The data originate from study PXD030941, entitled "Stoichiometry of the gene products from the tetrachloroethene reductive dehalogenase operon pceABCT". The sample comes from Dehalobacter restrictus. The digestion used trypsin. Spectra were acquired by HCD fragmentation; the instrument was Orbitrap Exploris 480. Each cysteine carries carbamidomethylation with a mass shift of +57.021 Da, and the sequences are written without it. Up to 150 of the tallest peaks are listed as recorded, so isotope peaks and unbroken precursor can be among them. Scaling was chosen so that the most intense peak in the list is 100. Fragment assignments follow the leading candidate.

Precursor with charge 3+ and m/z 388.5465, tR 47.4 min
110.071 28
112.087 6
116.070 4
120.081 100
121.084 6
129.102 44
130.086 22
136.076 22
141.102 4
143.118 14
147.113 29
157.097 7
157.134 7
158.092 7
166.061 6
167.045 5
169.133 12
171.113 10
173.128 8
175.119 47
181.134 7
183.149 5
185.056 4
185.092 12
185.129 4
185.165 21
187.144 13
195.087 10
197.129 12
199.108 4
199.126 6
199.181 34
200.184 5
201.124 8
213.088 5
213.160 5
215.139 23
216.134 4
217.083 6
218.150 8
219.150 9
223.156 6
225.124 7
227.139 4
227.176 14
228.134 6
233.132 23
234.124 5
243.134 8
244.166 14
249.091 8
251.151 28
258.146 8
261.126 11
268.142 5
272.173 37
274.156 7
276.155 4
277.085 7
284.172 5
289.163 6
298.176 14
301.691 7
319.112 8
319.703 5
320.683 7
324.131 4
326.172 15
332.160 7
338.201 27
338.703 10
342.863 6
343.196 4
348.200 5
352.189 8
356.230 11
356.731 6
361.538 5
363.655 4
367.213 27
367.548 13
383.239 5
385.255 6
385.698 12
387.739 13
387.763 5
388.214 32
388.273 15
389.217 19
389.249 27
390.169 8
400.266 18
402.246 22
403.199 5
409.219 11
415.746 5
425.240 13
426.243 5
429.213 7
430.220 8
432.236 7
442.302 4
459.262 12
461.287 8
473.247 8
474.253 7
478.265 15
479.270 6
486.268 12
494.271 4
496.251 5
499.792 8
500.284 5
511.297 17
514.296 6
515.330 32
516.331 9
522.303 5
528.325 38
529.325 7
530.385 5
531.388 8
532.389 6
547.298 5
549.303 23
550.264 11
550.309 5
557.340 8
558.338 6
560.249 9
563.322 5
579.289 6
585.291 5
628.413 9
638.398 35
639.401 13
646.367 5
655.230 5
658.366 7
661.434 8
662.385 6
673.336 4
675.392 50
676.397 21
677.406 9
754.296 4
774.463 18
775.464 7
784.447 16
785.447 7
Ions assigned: imm(F) = 120.081 | y(5) = 675.392 | y(1)-H2O = 129.102 | y(4) = 528.325 | y(1) = 147.113 | parent-CH4SO³⁺ = 367.213 | y(5)²⁺ = 338.201 | y(1)-NH3 = 130.086 | y(5) 13C = 676.397 | y(3) = 400.266 | y(6) = 774.463 | y(4)-NH3 = 511.297 | b(3)-CH4SO = 326.172 | y(2) = 244.166 | parent-CH4SO³⁺ 13C = 367.548 | b(4)-CH4SO = 425.240 | y(5)²⁺ 13C = 338.703 | a(2) = 249.091 | b(3) = 390.169 | y(8)-H2O²⁺ = 499.792 | internal FQR = 432.236 | b(2) = 277.085 | y(5)-NH3 = 658.366 | y(6) 13C = 775.464 | y(4) 13C = 529.325 | imm(F) 13C = 121.084 | imm(R-NH3) = 112.087 | y(3)-NH3 = 383.239 | b(4)-CH4SO 13C = 426.243 | y(8)-NH3²⁺ = 500.284 | b(2)-CH4SO = 213.088 | y(2)-NH3 = 227.139
Possible sequences:
1. M[Oxidation]EIVFQRPK (confidence 0.99)
Mods: oxidation on M1
Molecular formula: C52H86N14O14S
Monoisotopic mass: 1162.6169 Da
Error: +0.7 ppm
Matched intensity: 32%
Cleavages seen: 7 of 8
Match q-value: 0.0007
Observed mass: 1162.618 Da